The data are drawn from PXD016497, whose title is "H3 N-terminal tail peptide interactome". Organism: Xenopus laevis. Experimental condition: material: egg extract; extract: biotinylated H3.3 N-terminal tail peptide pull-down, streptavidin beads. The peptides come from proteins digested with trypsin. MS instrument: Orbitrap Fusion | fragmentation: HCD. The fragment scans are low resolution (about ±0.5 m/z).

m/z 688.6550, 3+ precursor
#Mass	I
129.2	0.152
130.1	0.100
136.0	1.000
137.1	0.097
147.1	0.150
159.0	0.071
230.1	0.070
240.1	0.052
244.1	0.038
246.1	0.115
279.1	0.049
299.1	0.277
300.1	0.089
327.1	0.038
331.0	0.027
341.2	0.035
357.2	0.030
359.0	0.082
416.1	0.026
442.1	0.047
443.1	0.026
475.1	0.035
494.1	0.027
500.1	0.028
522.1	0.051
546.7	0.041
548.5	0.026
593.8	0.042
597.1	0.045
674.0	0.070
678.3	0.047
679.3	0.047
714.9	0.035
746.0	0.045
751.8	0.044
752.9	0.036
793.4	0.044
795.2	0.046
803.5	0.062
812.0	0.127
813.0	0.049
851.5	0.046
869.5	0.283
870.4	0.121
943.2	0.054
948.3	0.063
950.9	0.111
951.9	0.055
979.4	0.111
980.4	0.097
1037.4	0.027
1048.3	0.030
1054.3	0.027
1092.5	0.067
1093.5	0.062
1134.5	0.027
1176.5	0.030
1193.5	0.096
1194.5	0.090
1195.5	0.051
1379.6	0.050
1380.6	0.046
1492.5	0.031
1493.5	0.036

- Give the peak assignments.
  y1 = 147.1; y2 = 246.1; y4 = 522.1; y5 = 678.3; y6 = 793.4; y7 = 979.4; y8 = 1092.5; y8^2 = 546.7; y9 = 1193.5; y10 = 1379.6; y12^2 = 812.0; y13^2 = 869.5; b2 = 327.1; b3 = 442.1; y1-H2O = 129.2; y3-H2O = 357.2; y9-NH3 = 1176.5; a2 = 299.1; imm Y = 136.0; imm W = 159.0; y9 M+1 = 1194.5; y10 M+1 = 1380.6

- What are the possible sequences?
  * YYDNEWTLWDRFEVK, probability 99%

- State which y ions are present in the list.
  y1, y2, y4, y5, y6, y7, y8, y9, y10, y12 and y13.

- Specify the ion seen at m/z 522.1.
  The ion y4 gives the peak at m/z 522.1; it corresponds to the last 4 residues (FEVK), charge 1+.

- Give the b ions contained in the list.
  b2 and b3.

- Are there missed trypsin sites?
  Yes, 1: after R11.